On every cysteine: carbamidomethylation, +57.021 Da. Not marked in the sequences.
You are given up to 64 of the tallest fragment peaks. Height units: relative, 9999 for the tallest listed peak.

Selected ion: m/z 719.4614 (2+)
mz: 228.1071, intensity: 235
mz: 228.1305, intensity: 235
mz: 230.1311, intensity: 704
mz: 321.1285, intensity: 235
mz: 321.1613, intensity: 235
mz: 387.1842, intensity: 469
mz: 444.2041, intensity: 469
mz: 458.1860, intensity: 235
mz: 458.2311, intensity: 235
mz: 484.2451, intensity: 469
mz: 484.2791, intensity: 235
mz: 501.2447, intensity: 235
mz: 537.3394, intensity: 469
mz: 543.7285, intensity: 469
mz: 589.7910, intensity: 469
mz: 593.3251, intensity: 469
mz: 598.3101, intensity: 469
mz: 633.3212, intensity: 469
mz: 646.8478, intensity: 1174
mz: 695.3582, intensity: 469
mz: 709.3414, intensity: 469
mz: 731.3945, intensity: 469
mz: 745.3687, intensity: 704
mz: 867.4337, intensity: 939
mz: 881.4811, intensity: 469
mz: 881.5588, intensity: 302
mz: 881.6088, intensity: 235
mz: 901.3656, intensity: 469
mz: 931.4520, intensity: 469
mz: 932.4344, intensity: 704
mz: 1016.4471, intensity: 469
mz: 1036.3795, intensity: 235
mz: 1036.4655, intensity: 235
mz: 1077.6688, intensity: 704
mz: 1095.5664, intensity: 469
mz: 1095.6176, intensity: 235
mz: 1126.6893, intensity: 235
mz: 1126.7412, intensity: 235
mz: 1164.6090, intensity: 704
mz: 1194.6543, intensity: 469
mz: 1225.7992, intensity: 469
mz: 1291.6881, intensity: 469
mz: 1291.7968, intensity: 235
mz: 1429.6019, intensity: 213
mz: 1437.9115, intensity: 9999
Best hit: VIVVSNRLPVTIK, probability 0.80; or VLVVSNRIPVTIK, probability 0.10
Identified fragments for the leading candidate: {"b8+": 881.5588, "b10+": 1077.6688, "y10+": 1126.6893, "b12+": 1291.7968, "precursor+": 1437.9115}

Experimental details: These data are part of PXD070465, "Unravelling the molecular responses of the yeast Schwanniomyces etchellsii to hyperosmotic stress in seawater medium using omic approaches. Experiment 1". Recorded for this sample: organism: Schwanniomyces etchellsii; strain: CECT 11406; material: yeast cells. Digested with trypsin. Note that the instrument was TripleTOF 6600+.